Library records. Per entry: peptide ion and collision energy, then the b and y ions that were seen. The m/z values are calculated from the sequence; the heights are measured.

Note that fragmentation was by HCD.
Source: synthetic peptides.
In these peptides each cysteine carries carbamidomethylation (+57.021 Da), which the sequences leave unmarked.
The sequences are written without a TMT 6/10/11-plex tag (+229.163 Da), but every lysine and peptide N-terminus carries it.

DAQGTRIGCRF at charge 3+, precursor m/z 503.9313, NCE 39
166.0863 -> I=50 y1+
322.1874 -> I=20 y2+
345.1971 -> I=130 b1+
416.2343 -> I=130 b2+
429.7352 -> I=100 b6++
455.2398 -> I=1000 y7++
482.2180 -> I=20 y3+
483.7505 -> I=20 y8++
486.2772 -> I=10 b7++
514.7880 -> I=40 b8++
539.2395 -> I=120 y4+
544.2928 -> I=60 b3+
583.2984 -> I=120 y10++
594.8033 -> I=50 b9++
601.3143 -> I=50 b4+
652.3235 -> I=80 y5+
702.3620 -> I=20 b5+

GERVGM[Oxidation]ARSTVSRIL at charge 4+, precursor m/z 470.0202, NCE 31
132.1019 -> I=353 y1+
245.1860 -> I=118 y2+
286.6713 -> I=588 b3++
368.2045 -> I=353 b8+++
388.2372 -> I=118 y7++
397.2151 -> I=118 b9+++
416.2343 -> I=412 b2+
438.2340 -> I=235 b6++
463.9205 -> I=294 b11+++
473.7525 -> I=177 b7++
487.9488 -> I=177 y13+++
488.3191 -> I=1000 y4+
492.9312 -> I=118 b12+++
501.8064 -> I=824 y9++
530.9630 -> I=235 y14+++
572.3354 -> I=412 b3+
575.3240 -> I=412 y10++
587.3875 -> I=412 y5+
603.8348 -> I=765 y11++
653.3690 -> I=235 y12++
688.4352 -> I=177 y6+
775.4672 -> I=235 y7+

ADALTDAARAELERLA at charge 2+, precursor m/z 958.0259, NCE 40
203.1390 -> I=50 y2+
301.2073 -> I=200 b1+
359.2401 -> I=290 y3+
416.2343 -> I=870 b2+
487.2714 -> I=330 b3+
488.2827 -> I=110 y4+
514.7960 -> I=60 y9++
550.3146 -> I=350 y10++
600.3555 -> I=210 b4+
601.3668 -> I=250 y5+
657.8462 -> I=50 b11++
658.3519 -> I=90 y12++
701.4031 -> I=110 b5+
714.8939 -> I=100 y13++
730.4094 -> I=40 y6+
750.4125 -> I=390 y14++
778.9095 -> I=50 b13++
801.4465 -> I=130 y7+
816.4301 -> I=520 b6+
856.9601 -> I=60 b14++
887.4672 -> I=80 b7+
958.5043 -> I=1000 b8+
1099.6218 -> I=170 y10+
1114.6053 -> I=50 b9+

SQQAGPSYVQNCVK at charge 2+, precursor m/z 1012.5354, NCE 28
317.2022 -> I=190 b1+
376.2757 -> I=1000 y1+
445.2608 -> I=400 b2+
475.3441 -> I=250 y2+
573.3194 -> I=660 b3+
635.3748 -> I=290 y3+
644.3565 -> I=910 b4+
662.3500 -> I=30 y9++
701.3780 -> I=600 b5+
726.3793 -> I=40 y11++
749.4177 -> I=390 y4+
790.4086 -> I=20 y12++
798.4307 -> I=30 b6+
854.4379 -> I=80 y13++
877.4763 -> I=450 y5+
885.4628 -> I=170 b7+
976.5447 -> I=300 y6+
1048.5261 -> I=260 b8+
1139.6080 -> I=130 y7+
1147.5945 -> I=360 b9+
1226.6400 -> I=40 y8+
1275.6531 -> I=200 b10+
1323.6929 -> I=350 y9+
1380.7144 -> I=540 y10+
1451.7515 -> I=260 y11+
1549.7267 -> I=70 b12+
1579.8099 -> I=100 y12+
1648.7950 -> I=120 b13+

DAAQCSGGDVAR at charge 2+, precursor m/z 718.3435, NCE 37
175.1190 -> I=450 y1+
246.1561 -> I=80 y2+
345.2245 -> I=620 y3+
416.2343 -> I=230 b2+
460.2514 -> I=30 y4+
487.2714 -> I=230 b3+
574.2944 -> I=60 y6+
615.3300 -> I=310 b4+
661.3264 -> I=110 y7+
775.3606 -> I=150 b5+
821.3571 -> I=130 y8+
862.3926 -> I=90 b6+
919.4141 -> I=40 b7+
949.4156 -> I=80 y9+
976.4355 -> I=40 b8+
1020.4527 -> I=160 y10+
1091.4899 -> I=1000 y11+
1190.5309 -> I=110 b10+

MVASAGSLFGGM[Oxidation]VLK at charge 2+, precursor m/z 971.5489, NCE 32
361.2107 -> I=760 b1+
376.2757 -> I=1000 y1+
460.2791 -> I=790 b2+
489.3598 -> I=450 y2+
531.3162 -> I=630 b3+
588.4282 -> I=200 y3+
618.3483 -> I=470 b4+
689.3854 -> I=510 b5+
735.4636 -> I=40 y4+
746.4068 -> I=280 b6+
791.4472 -> I=10 y14++
792.4851 -> I=70 y5+
833.4388 -> I=400 b7+
849.5065 -> I=260 y6+
946.5229 -> I=420 b8+
996.5750 -> I=210 y7+
1093.5913 -> I=350 b9+
1109.6591 -> I=90 y8+
1150.6128 -> I=140 b10+
1196.6910 -> I=70 y9+
1207.6343 -> I=150 b11+
1253.7125 -> I=210 y10+
1324.7496 -> I=110 y11+
1354.6697 -> I=90 b12+
1411.7816 -> I=190 y12+
1453.7380 -> I=80 b13+
1482.8187 -> I=190 y13+
1566.8221 -> I=130 b14+
1581.8872 -> I=120 y14+

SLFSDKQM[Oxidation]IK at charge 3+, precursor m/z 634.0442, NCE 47
317.2022 -> I=1000 b1+
376.2757 -> I=810 y1+
430.2863 -> I=580 b2+
489.3598 -> I=300 y2+
568.8394 -> I=140 b6++
577.3547 -> I=390 b3+
618.8729 -> I=210 y6++
632.8687 -> I=110 b7++
636.3952 -> I=80 y3+
664.3867 -> I=120 b4+
779.4137 -> I=580 b5+
1524.8496 -> I=30 b9+

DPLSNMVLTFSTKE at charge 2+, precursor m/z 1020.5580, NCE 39
345.1971 -> I=1000 b1+
442.2499 -> I=110 b2+
505.3183 -> I=120 y2+
555.3340 -> I=150 b3+
606.3660 -> I=150 y3+
642.3660 -> I=120 b4+
693.3980 -> I=230 y4+
756.4089 -> I=280 b5+
840.4664 -> I=130 y5+
887.4494 -> I=300 b6+
941.5141 -> I=240 y6+
986.5178 -> I=230 b7+
1054.5981 -> I=220 y7+
1099.6019 -> I=110 b8+
1153.6666 -> I=90 y8+
1200.6495 -> I=50 b9+
1284.7070 -> I=40 y9+
1485.7821 -> I=40 y11+
1695.9188 -> I=30 y13+

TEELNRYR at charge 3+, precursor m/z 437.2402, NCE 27
175.1190 -> I=260 y1+
247.6453 -> I=30 y3++
304.6668 -> I=20 y4++
331.2179 -> I=50 b1+
338.1823 -> I=140 y2+
361.2088 -> I=1000 y5++
425.7301 -> I=650 y6++
460.2605 -> I=460 b2+
486.7692 -> I=350 b6++
490.2514 -> I=30 y7++
568.3009 -> I=220 b7++
589.3031 -> I=700 b3+
608.3263 -> I=30 y4+
702.3871 -> I=70 b4+

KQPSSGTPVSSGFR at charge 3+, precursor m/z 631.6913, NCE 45
175.1190 -> I=1000 y1+
294.2177 -> I=420 b1++
322.1874 -> I=80 y2+
358.2470 -> I=530 b2++
375.2007 -> I=10 y7++
379.2088 -> I=140 y3+
406.7733 -> I=60 b3++
450.2894 -> I=240 b4++
466.2408 -> I=190 y4+
493.8054 -> I=270 b5++
522.3161 -> I=570 b6++
553.2729 -> I=510 y5+
572.8400 -> I=780 b7++
587.4281 -> I=410 b1+
621.3663 -> I=50 b8++
652.3413 -> I=220 y6+
670.9006 -> I=80 b9++
715.4867 -> I=230 b2+
749.3940 -> I=690 y7+
786.4433 -> I=20 b12++
850.4418 -> I=70 y8+
859.9775 -> I=50 b13++
907.4632 -> I=190 y9+
994.4952 -> I=200 y10+
1043.6250 -> I=130 b6+
1081.5272 -> I=170 y11+
1144.6726 -> I=80 b7+
1178.5801 -> I=500 y12+
1306.6385 -> I=100 y13+

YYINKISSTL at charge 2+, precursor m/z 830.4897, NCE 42
132.1019 -> I=20 y1+
233.1496 -> I=50 y2+
393.2336 -> I=1000 b1+
556.2969 -> I=780 b2+
570.8445 -> I=440 b5++
627.3865 -> I=150 b6++
669.3809 -> I=310 b3+
670.9026 -> I=120 b7++
714.4186 -> I=60 b8++
764.9424 -> I=10 b9++
783.4238 -> I=290 b4+
877.5556 -> I=100 y6+
991.5985 -> I=110 y7+
1104.6826 -> I=50 y8+
1140.6818 -> I=20 b5+
1267.7460 -> I=50 y9+

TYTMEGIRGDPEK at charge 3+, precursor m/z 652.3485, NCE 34
301.6892 -> I=40 y3++
331.2179 -> I=50 b1+
376.2757 -> I=150 y1+
494.2812 -> I=30 b2+
505.3183 -> I=30 y2+
550.8167 -> I=150 y8++
591.3129 -> I=60 b8++
595.3289 -> I=50 b3+
602.3711 -> I=720 y3+
615.3380 -> I=10 y9++
677.3372 -> I=1000 b10++
680.8583 -> I=10 y10++
717.3980 -> I=10 y4+
726.3694 -> I=50 b4+
731.3821 -> I=30 y11++
774.4195 -> I=40 y5+
790.3848 -> I=30 b12++
812.9138 -> I=40 y12++
855.4120 -> I=80 b5+
912.4334 -> I=70 b6+
1025.5175 -> I=20 b7+

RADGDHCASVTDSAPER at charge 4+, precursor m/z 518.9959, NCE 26
175.1190 -> I=70 y1+
201.1108 -> I=100 y3++
236.6293 -> I=30 y4++
280.1454 -> I=10 y5++
286.6713 -> I=60 b3++
294.4857 -> I=30 b6+++
304.1616 -> I=20 y2+
337.6588 -> I=10 y6++
347.8293 -> I=320 b7+++
371.5083 -> I=440 b8+++
372.6955 -> I=100 b5++
388.1827 -> I=120 y7++
400.5190 -> I=870 b9+++
401.2143 -> I=600 y3+
433.5418 -> I=140 b10+++
437.7169 -> I=20 y8++
441.2250 -> I=230 b6++
467.2244 -> I=250 b11+++
472.2514 -> I=210 y4+
505.5667 -> I=420 b12+++
521.2403 -> I=130 b7++
534.5774 -> I=160 b13+++
556.7589 -> I=230 b8++
558.2564 -> I=60 b14+++
559.2834 -> I=590 y5+
572.3354 -> I=20 b3+
600.2749 -> I=540 b9++
649.8091 -> I=370 b10++
674.3104 -> I=630 y6+
700.3329 -> I=70 b11++
744.3838 -> I=40 b5+
751.3204 -> I=10 y14++
757.8464 -> I=140 b12++
775.3581 -> I=1000 y7+
801.3624 -> I=70 b13++
836.8810 -> I=30 b14++
874.4265 -> I=140 y8+
961.4585 -> I=210 y9+
1032.4956 -> I=40 y10+